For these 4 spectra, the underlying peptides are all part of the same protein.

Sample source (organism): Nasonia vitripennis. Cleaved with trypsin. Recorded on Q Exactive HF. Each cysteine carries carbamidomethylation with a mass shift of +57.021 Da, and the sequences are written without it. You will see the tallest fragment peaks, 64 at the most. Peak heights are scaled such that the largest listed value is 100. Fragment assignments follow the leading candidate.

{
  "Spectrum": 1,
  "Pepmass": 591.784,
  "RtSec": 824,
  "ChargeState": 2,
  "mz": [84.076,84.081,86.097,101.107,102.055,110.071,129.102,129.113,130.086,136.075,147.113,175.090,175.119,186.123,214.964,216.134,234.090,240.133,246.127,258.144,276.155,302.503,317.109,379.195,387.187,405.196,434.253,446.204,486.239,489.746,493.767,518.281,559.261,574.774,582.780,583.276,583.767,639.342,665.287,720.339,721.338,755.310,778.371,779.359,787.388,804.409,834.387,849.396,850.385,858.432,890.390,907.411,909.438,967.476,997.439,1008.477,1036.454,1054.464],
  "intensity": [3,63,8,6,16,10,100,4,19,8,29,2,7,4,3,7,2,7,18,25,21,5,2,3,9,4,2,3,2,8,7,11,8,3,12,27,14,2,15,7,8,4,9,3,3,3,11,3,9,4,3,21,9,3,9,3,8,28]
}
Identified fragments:
* 84.081 = Imm-K-NH3
* 86.097 = Imm-L/I
* 101.107 = a1
* 102.055 = Imm-E
* 129.102 = y1-H2O
* 130.086 = y1-NH3
* 136.075 = Imm-Y
* 147.113 = y1
* 186.123 = b2
* 258.144 = y2-H2O
* 276.155 = y2
* 317.109 = internal-NSD
* 387.187 = y3-H2O
* 405.196 = y3
* 446.204 = b4-NH3
* 518.281 = y4
* 582.780 = parent-H2O++
* 583.276 = parent-NH3++
* 665.287 = b6
* 720.339 = y6
* 778.371 = b7
* 834.387 = y7
* 890.390 = b8-NH3
* 907.411 = b8
* 997.439 = y8
* 1036.454 = b9
* 1054.464 = y9
What it could be:
1. KGYNSDIEEK (prob. 99%)
Probably co-isolated: SKYTSPDGTVK (2+, m/z 591.80): b2 216.134, b3 379.195, b7 779.359, y8 804.409, y9 967.476

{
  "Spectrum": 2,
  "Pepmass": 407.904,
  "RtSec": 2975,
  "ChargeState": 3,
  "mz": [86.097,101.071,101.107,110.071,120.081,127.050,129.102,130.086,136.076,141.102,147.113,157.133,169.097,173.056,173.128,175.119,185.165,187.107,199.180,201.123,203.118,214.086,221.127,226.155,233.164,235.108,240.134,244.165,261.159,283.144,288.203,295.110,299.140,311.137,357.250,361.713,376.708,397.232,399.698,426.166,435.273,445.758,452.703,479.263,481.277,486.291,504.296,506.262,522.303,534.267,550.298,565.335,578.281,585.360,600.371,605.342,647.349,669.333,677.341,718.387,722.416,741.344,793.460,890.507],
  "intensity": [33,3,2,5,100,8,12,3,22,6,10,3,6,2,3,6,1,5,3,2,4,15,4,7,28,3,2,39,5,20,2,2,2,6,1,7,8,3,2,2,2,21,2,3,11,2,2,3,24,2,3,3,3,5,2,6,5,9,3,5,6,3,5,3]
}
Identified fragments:
* 86.097 = Imm-L/I
* 101.107 = Imm-K
* 110.071 = Imm-H
* 120.081 = Imm-F
* 129.102 = y1-H2O
* 130.086 = y1-NH3
* 141.102 = internal-AP-CO
* 147.113 = y1
* 169.097 = internal-AP
* 226.155 = y2-H2O
* 233.164 = a2
* 240.134 = internal-APA
* 244.165 = y2
* 261.159 = b2
* 357.250 = y3
* 361.713 = y6++
* 397.232 = y7++
* 445.758 = y8++
* 479.263 = internal-HVEL
* 481.277 = y9++
* 486.291 = y4
* 534.267 = internal-PAHVE
* 585.360 = y5
* 647.349 = internal-PAHVEL
* 722.416 = y6
* 793.460 = y7
* 890.507 = y8
What it could be:
1. FIAPAHVELPK (prob. 99%)

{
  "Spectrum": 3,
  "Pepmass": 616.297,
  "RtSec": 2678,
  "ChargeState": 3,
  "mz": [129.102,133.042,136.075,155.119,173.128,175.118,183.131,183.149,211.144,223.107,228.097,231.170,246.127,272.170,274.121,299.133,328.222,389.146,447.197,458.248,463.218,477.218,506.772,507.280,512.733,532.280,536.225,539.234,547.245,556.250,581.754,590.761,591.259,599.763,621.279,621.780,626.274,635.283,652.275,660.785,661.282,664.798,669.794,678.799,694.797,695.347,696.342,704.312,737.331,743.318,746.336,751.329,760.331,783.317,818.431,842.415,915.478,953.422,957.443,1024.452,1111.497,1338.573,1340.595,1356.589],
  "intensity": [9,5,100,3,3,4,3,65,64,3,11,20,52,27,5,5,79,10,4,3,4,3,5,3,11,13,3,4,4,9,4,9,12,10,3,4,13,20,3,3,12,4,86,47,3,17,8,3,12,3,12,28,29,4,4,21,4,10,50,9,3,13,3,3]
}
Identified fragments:
* 133.042 = Imm-C(cam)
* 136.075 = Imm-Y
* 183.149 = internal-PL-CO
* 211.144 = internal-PL
* 231.170 = y2
* 328.222 = y3
* 477.218 = b8++
* 512.733 = b9++
* 547.245 = b10-H2O++
* 556.250 = b10++
* 590.761 = b11-H2O++
* 591.259 = b11-H2O++ 13C
* 599.763 = b11++
* 626.274 = b12-H2O++
* 635.283 = b12++
* 669.794 = b13-H2O++
* 678.799 = b13++
* 751.329 = b14-H2O++
* 760.331 = b14++
* 783.317 = b6
* 953.422 = b8
* 1024.452 = b9
* 1111.497 = b10
* 1338.573 = b13-H2O
* 1356.589 = b13
What it could be:
1. NKENHCGIASSASYPLV (prob. 99%)
Probably co-isolated: CIDFYTQQR (2+, m/z 615.78): y1 175.118, b2 274.121, b3 389.146, y4 532.280, y5 695.347, y6 842.415, y7 957.443

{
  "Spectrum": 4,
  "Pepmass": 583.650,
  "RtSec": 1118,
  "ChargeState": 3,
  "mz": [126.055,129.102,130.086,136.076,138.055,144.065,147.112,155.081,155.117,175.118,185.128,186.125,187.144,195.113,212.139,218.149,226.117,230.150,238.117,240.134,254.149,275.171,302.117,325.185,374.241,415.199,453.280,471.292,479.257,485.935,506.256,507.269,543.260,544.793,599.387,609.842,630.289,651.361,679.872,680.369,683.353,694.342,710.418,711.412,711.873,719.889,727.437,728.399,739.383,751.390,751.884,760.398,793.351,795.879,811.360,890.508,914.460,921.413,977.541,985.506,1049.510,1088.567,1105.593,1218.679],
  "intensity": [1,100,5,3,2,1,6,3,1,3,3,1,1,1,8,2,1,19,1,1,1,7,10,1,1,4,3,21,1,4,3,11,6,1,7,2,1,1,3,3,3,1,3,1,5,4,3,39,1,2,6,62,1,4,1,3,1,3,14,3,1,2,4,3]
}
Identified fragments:
* 129.102 = y1-H2O
* 130.086 = y1-NH3
* 136.076 = Imm-Y
* 147.112 = y1
* 155.081 = internal-PG
* 212.139 = b2-H2O
* 218.149 = y2
* 230.150 = b2
* 254.149 = internal-PVG
* 275.171 = y3
* 302.117 = internal-PGM(ox)
* 325.185 = internal-PVGA
* 374.241 = y4
* 415.199 = internal-PGM(ox)L
* 453.280 = internal-QKPV
* 471.292 = y5
* 507.269 = y14+++
* 543.260 = internal-PGM(ox)LQ
* 544.793 = y10-NH3++
* 599.387 = y6
* 609.842 = y11++
* 630.289 = internal-PGM(ox)LQS
* 651.361 = y12-CH4SO++
* 679.872 = y13-CH4SO++
* 680.369 = y13-CH4SO++ 13C
* 683.353 = y12++
* 710.418 = y7-NH3
* 711.873 = y13++
* 727.437 = y7
* 728.399 = y14-CH4SO++
* 751.390 = y14-H2O++
* 751.884 = y14-NH3++
* 760.398 = y14++
* 890.508 = y8
* 977.541 = y9
* 1088.567 = y10-NH3
* 1105.593 = y10
* 1218.679 = y11
What it could be:
1. TKPGM(ox)LQSYQKPVGAK (prob. 99%)

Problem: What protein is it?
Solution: Cathepsin L (A0A7M7QEV7).

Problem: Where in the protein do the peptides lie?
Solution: KGYNSDIEEK (37-46), TKPGMLQSYQKPVGAK (98-113), FIAPAHVELPK (114-124), NKENHCGIASSASYPLV (323-339).

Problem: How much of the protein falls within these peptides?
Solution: 54 of its 339 residues (16%).